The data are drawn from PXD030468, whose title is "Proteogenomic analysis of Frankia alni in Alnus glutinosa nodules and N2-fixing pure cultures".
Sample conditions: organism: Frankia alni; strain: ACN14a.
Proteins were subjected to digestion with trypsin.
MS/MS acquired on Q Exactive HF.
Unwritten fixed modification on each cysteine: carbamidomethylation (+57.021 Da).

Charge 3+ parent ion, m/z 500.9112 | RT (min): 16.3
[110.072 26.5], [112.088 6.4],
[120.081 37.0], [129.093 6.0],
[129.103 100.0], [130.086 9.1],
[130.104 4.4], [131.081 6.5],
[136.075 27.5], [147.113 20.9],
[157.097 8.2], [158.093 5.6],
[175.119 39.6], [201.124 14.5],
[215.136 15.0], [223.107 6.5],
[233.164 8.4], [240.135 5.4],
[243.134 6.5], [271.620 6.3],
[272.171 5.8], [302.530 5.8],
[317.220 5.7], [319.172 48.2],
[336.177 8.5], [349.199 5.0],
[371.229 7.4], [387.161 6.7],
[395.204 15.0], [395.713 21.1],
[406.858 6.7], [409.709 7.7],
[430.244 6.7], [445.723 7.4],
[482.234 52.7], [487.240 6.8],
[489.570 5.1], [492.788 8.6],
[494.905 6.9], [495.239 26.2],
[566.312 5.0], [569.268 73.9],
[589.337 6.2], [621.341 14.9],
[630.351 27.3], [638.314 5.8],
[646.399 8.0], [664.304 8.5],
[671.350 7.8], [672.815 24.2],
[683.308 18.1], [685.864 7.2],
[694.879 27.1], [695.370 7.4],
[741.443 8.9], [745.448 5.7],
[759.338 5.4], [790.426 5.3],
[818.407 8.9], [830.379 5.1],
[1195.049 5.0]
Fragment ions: 175.119 [y1] | 319.172 [y3] | 482.234 [y4] | 569.268 [y5] | 683.308 [y6] | 830.379 [y7] | 672.815 [y11++] | 157.097 [b2] | 671.350 [b6] | 336.177 [b6++] | 818.407 [b7] | 409.709 [b7++] | 158.093 [y1-NH3] | 664.304 [y11-NH3++] | 129.103 [a2] | 494.905 [parent-H2O+++] | 495.239 [parent-NH3+++] | 112.088 [Imm-R-NH3] | 120.081 [Imm-F] | 136.075 [Imm-Y] | 130.104 [a2 iso1]
Ranking:
1) GVDRKDFNSYGSR: 99%
Elemental formula: C63H97N21O22 | Theoretical neutral mass: 1499.7117 Da | Precursor error: +0.0 ppm | Share of listed intensity explained: 58% | Bond coverage: 7 of 12 | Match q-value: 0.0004 | Precursor neutral mass: 1499.712 Da